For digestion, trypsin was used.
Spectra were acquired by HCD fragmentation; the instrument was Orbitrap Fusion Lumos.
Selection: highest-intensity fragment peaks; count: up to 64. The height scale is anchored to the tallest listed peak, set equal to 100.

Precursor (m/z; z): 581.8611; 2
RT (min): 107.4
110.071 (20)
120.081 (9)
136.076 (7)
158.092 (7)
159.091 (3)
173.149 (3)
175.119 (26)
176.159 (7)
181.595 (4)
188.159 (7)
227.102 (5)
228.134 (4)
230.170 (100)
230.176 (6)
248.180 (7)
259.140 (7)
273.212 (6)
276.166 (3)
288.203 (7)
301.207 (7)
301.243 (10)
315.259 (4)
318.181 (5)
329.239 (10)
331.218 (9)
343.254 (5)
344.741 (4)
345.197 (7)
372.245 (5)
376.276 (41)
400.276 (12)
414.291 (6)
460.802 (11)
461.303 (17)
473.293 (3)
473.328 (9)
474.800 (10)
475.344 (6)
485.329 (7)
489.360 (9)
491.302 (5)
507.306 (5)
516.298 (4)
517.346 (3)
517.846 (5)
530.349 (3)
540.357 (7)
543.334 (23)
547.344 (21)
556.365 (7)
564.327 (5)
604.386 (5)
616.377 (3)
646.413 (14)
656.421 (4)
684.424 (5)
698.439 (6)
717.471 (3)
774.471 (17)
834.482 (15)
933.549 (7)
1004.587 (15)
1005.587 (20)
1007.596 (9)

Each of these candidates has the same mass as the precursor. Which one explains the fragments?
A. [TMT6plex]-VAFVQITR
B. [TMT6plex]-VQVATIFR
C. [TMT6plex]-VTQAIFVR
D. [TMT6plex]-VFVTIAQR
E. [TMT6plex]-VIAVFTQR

A, sequence [TMT6plex]-VAFVQITR. Totals of matched b and y ions: 9 for A, 4 for B, 3 for C, 3 for D and 3 for E.

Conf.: almost certain, 99%
Labelled peaks: 175.119 [y1] | 276.166 [y2] | 616.377 [y5] | 834.482 [y7] | 329.239 [b1] | 400.276 [b2] | 547.344 [b3] | 646.413 [b4] | 774.471 [b5] | 158.092 [y1-17] | 259.140 [y2-17] | 301.243 [a1] | 318.181 [int AFV] | 120.081 [imm(F)] | 230.170 [whole tag]